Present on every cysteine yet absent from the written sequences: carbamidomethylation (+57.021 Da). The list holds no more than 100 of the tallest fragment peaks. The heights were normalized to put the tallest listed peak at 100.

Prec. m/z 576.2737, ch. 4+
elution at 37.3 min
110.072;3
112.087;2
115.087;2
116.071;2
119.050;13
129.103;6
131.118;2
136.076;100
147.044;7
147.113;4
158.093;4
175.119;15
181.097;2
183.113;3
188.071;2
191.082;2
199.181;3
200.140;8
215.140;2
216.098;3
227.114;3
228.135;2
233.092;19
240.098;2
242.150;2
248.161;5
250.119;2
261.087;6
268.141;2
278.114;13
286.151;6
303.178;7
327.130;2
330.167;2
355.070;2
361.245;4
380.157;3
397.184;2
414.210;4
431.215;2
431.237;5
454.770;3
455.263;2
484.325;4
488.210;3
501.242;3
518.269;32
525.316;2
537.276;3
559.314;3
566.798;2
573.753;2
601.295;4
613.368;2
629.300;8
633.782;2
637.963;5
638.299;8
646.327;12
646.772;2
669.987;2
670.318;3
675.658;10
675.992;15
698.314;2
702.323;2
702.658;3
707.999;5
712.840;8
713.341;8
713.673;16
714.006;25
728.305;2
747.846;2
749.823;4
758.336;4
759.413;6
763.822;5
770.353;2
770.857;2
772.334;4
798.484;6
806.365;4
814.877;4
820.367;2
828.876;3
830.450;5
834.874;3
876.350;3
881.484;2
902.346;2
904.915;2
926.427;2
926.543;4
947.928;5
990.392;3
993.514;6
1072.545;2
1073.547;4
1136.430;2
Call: YNISREDCDRYALQSQQR 99%
Mods: only the fixed ones; Elemental formula: C94H148N32O34S; Calculated monoisotopic mass: 2301.0556 Da; Matched intensity: 67%; Source protein: 3-ketoacyl-CoA thiolase, mitochondrial (Acaa2, Q8BWT1); Residues: 172-189; Organism: Mus musculus; Observed mass: 2301.066 Da; Residues whose order the peaks leave open: S4-R5, C8-R10
Interpreted peaks:
175.119 y1
303.178 y2
431.237 y3
518.269 y4
646.327 y5
759.413 y6
830.450 y7
993.514 y8
712.840 y11^2
770.353 y12^2
834.874 y13^2
637.963 y15^3
675.658 y16^3
713.673 y17^3
278.114 b2
772.334 b12^2
828.876 b13^2
158.093 y1-NH3
286.151 y2-NH3
414.210 y3-NH3
501.242 y4-NH3
629.300 y5-NH3
566.798 y9-NH3^2
947.928 y15-NH3^2
261.087 b2-NH3
1136.430 b9-NH3
646.772 b10-NH3^2
728.305 b11-NH3^2
763.822 b12-NH3^2
820.367 b13-NH3^2
250.119 a2
200.140 int NI-CO
216.098 int QS
228.135 int NI
242.150 int LQ
488.210 int SRED
112.087 imm. R-NH3
136.076 imm. Y
638.299 y15^3 isotope
675.992 y16^3 isotope
713.341 y11^2 isotope
714.006 y17^3 isotope
770.857 y12^2 isotope

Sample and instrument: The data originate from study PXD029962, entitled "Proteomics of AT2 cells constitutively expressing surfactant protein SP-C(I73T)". Organism: Mus musculus. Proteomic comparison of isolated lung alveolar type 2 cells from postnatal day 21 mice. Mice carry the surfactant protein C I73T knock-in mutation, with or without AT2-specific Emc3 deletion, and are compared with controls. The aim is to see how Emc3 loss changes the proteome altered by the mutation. Conditions of this sample: strain: C57BL/6J; material: isolated lung alveolar type 2 cells; genotype: wild type (WT/CreERT). Cleavage enzyme: trypsin. Setup: Q Exactive HF, HCD.